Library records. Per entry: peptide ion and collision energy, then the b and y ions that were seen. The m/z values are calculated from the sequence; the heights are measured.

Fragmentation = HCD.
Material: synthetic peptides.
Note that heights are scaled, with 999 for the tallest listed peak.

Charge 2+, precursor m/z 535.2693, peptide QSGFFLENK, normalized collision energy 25
147.113   90 [y1];
216.098   160 [b2];
261.156   380 [y2];
273.119   20 [b3];
325.679   60 [y5++];
390.198   390 [y3];
399.213   70 [y6++];
420.188   20 [b4];
427.724   30 [y7++];
471.240   10 [y8++];
503.282   689 [y4];
567.256   10 [b5];
650.351   999 [y5];
797.419   90 [y6];
854.441   480 [y7];
923.426   30 [b8];
941.473   210 [y8]

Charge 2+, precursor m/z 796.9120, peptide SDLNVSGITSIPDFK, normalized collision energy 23
147.113   20 [y1];
203.066   30 [b2];
294.181   100 [y2];
316.150   70 [b3];
409.208   20 [y3];
430.193   230 [b4];
506.261   999 [y4];
529.262   410 [b5];
616.294   90 [b6];
619.345   70 [y5];
639.340   20 [y12++];
673.315   30 [b7];
695.882   40 [y13++];
706.377   120 [y6];
786.399   120 [b8];
807.425   330 [y7];
887.447   60 [b9];
920.509   70 [y8];
974.479   20 [b10];
977.530   280 [y9];
1064.562   819 [y10];
1087.563   80 [b11];
1163.631   130 [y11];
1277.674   60 [y12]

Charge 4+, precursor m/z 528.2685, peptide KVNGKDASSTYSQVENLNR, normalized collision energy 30
175.119   100 [y1];
289.162   130 [y2];
342.214   90 [b3];
372.704   30 [y6++];
400.717   30 [b8++];
402.246   170 [y3];
413.539   20 [b12+++];
444.233   30 [b9++];
456.225   20 [b13+++];
480.249   30 [y8++];
494.757   170 [b10++];
516.289   709 [y4];
576.288   190 [b11++];
619.804   280 [b12++];
628.301   310 [y17+++];
642.357   20 [b6];
645.331   999 [y5];
661.324   40 [y18+++];
683.833   220 [b13++];
733.368   60 [b14++];
744.400   350 [y6];
800.426   70 [b8];
872.458   40 [y7];
887.458   40 [b9];
988.506   100 [b10];
1151.569   50 [b11]